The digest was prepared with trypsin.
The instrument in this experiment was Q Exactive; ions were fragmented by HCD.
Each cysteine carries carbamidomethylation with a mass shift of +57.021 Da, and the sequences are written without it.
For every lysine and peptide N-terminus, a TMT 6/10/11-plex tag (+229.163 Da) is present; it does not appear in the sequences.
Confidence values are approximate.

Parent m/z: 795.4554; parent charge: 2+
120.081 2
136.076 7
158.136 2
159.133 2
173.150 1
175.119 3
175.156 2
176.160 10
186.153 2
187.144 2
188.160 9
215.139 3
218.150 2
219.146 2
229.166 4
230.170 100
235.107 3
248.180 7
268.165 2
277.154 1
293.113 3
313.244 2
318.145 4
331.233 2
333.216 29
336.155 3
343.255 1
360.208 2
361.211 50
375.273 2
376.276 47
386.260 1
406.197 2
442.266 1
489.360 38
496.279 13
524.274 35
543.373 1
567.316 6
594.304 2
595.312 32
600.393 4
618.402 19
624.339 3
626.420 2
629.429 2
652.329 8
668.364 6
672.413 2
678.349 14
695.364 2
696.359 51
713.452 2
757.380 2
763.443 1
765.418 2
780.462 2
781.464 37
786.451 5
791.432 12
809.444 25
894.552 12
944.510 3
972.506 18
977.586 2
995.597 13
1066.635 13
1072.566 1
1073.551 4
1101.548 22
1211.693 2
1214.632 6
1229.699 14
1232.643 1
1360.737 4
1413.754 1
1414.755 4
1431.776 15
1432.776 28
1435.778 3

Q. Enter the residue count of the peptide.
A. 9 residues.

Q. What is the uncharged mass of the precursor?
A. Result 1588.896 Da; calc: (m/z − 1.00728) × 2.

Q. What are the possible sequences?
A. MYATIYELK
Est. probability: 0.99

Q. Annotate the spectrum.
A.
376.276 y1
489.360 y2
618.402 y3
781.464 y4
894.552 y5
995.597 y6
1066.635 y7
1229.699 y8
361.211 b1
524.274 b2
595.312 b3
696.359 b4
809.444 b5
972.506 b6
1101.548 b7
1214.632 b8
600.393 y3-H2O
977.586 y6-H2O
1211.693 y8-H2O
678.349 b4-H2O
791.432 b5-H2O
333.216 a1
496.279 a2
567.316 a3
668.364 a4
944.510 a6
1073.551 a7
786.451 parent-H2O++
187.144 internal TI-CO
215.139 internal TI
235.107 internal YA
277.154 internal IY
293.113 internal YE
318.145 internal YAT-H2O
336.155 internal YAT
406.197 internal IYE
136.076 imm Y
230.170 intact tag

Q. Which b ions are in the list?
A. b1, b2, b3, b4, b5, b6, b7 and b8.

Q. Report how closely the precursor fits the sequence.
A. With a calculated m/z of 795.4543, the error comes to +1.4 ppm.